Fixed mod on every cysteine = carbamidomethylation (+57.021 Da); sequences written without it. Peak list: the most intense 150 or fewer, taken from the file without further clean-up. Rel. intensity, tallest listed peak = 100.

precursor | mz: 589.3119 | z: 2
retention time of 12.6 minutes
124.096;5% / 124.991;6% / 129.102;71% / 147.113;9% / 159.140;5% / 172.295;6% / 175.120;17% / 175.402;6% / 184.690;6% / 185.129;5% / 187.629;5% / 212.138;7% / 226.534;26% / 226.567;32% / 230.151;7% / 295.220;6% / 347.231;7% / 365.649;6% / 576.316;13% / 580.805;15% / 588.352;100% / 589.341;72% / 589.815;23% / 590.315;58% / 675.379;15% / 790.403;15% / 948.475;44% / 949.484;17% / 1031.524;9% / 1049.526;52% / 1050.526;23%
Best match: KTGTDVSSNLR (confident, 99%)
Modifications: none
Molecular formula: C47H84N16O19
Error: -0.5 ppm
Share of listed intensity explained: 34%
Cleavages seen: 6 of 10
Observed mass: 1176.609 Da
Residues the ladder does not order: G3-T4, S7-L10
What each peak is:
  175.120 y1
  212.138 b2-H2O
  230.151 b2
  576.316 y5
  580.805 p-NH3++
  675.379 y6
  790.403 y7
  948.475 y9
  949.484 y9 isotope
  1031.524 y10-H2O
  1049.526 y10
  1050.526 y10 isotope

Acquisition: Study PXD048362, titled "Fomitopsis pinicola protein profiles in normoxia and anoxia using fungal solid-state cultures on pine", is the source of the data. The sample was taken from Fomitopsis pinicola. Proteolysis: trypsin. Measured on Orbitrap Exploris 480.